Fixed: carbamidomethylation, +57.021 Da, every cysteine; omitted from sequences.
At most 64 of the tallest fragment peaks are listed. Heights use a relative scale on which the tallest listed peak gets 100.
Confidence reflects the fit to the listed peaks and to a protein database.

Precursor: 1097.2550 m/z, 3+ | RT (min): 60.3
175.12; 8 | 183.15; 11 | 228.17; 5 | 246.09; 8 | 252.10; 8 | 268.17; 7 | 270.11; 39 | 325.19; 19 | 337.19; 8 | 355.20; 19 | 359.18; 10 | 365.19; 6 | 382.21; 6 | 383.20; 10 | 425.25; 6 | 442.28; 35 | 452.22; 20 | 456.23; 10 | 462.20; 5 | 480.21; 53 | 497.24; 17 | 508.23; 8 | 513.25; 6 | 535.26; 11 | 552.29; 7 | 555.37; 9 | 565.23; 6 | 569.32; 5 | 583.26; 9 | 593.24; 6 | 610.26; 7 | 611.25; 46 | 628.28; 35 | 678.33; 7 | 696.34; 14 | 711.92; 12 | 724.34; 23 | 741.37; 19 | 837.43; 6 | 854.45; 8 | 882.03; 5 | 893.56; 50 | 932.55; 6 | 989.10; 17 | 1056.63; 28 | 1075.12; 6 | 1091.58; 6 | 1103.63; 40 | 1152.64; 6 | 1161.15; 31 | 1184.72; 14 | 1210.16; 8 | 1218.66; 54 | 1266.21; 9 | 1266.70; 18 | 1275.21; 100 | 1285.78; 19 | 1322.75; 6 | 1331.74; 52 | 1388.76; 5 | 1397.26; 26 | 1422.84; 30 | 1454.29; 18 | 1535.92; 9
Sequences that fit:
1. DGPLNMILDDGGDLTNLIHTKYPQLLPGIR (0.99)
PTMs: none | Formula: C146H237N39O45S | Theoretical neutral mass: 3288.7176 Da | Mass error: +7.8 ppm | Matched intensity: 87% | Species: Homo sapiens
Annotated peaks:
175.12 y1
246.09 int(NM)
252.10 b3-H2O
268.17 int(GPL)
270.11 b3
325.19 int(PLN)
355.20 a4
359.18 int(LNM)
365.19 b4-H2O
382.21 int(GPLN)
383.20 b4
425.25 y4-NH3
442.28 y4
456.23 int(PLNM)
480.21 b5-NH3
497.24 b5
555.37 y5
569.32 int(PLNMI)
611.25 b6-NH3
628.28 b6
711.92 y12++
724.34 b7-NH3
741.37 b7
837.43 b8-NH3
854.45 b8
882.03 y15++
893.56 y8
932.55 y16++
989.10 y17++
1056.63 y9
1075.12 y19++
1091.58 precursor-NH3+++
1103.63 y20++
1152.64 y21-NH3++
1161.15 y21++
1184.72 y10
1210.16 y22-NH3++
1218.66 y22++
1266.70 y23-NH3++
1275.21 y23++
1285.78 y11
1331.74 y24++
1388.76 y25-NH3++
1397.26 y25++
1422.84 y12
1454.29 y26++
1535.92 y13

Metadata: Species of origin: Homo sapiens. The protease used was trypsin. Fragmentation was done with HCD.